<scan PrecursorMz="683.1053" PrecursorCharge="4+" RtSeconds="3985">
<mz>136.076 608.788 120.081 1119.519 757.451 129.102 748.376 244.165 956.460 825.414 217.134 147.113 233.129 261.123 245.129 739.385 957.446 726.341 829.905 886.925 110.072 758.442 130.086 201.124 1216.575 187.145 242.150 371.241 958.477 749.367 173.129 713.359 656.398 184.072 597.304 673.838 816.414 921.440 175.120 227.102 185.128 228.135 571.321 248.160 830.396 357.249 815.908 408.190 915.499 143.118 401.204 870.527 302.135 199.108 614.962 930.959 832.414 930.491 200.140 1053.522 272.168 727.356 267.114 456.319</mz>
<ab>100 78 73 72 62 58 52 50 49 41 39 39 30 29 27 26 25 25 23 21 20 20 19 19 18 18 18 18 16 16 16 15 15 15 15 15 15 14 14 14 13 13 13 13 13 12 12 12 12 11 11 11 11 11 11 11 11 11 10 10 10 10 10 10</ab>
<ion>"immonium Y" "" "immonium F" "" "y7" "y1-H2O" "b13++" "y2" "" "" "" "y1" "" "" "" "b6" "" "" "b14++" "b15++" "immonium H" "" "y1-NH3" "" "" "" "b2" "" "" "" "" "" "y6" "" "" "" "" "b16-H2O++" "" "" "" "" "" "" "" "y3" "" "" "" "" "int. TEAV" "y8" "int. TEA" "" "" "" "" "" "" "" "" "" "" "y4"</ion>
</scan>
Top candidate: IQFHNVKPECLDAYNSLTEAVLPK
Posterior probability: 0.99
Runners-up: -
Mods: none
Formula: C123H193N31O37S
Theoretical neutral mass: 2728.3894 Da
Bonds covered: 12 of 23
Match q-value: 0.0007
Species: Mus musculus
Measured neutral mass: 2728.392 Da

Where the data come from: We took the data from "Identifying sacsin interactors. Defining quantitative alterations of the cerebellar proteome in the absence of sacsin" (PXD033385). The study covers Homo sapiens and Mus musculus. Experimental condition: strain: C57BL/6; material: cerebellum; genotype: wild type; extract: whole tissue lysate (8 M urea); method: Orbitrap Exploris 480. The protease here was trypsin. Ions fragmented via HCD.